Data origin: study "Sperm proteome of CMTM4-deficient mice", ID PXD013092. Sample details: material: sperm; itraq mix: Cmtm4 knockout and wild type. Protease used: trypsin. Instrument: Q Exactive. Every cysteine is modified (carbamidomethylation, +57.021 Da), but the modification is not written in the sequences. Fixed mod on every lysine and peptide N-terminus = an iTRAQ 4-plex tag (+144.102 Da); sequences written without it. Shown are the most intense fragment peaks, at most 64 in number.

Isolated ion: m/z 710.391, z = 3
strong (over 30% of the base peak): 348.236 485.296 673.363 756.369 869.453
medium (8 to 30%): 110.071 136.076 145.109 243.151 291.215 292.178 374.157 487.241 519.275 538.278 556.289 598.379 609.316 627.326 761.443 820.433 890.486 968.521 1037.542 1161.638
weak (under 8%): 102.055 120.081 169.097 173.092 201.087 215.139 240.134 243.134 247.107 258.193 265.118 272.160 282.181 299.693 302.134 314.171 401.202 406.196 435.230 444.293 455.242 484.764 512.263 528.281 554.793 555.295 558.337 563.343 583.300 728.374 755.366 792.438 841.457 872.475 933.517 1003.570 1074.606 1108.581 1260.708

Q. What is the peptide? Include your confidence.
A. {"FYTAEIVSALEYLHGK": "near certain"}

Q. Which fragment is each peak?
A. imm. E 102.055, imm. H 110.071, imm. F 120.081, imm. Y 136.076, intact tag 145.109, int. TA 173.092, int. AE 201.087, int. EI-CO 215.139, int. EI 243.134, y3(2+) 243.151, int. YT-H2O 247.107, int. YT 265.118, int. SAL 272.160, y1 291.215, b1 292.178, y4(2+) 299.693, int. TAE 302.134, int. AEI 314.171, y2 348.236, int. SALE 401.202, int. LEY 406.196, b2 455.242, y3 485.296, b3-H2O 538.278, b3 556.289, y4 598.379, b4-H2O 609.316, b4 627.326, a5 728.374, b5 756.369, y5 761.443, a6 841.457, b6 869.453, y6-H2O 872.475, y6 890.486, b7 968.521, y7 1003.570, b8-H2O 1037.542, y8 1074.606, b9-H2O 1108.581, y9 1161.638, y10 1260.708

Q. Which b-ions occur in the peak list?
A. b1, b2, b3, b4, b5, b6 and b7.

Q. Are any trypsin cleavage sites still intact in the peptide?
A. It has none.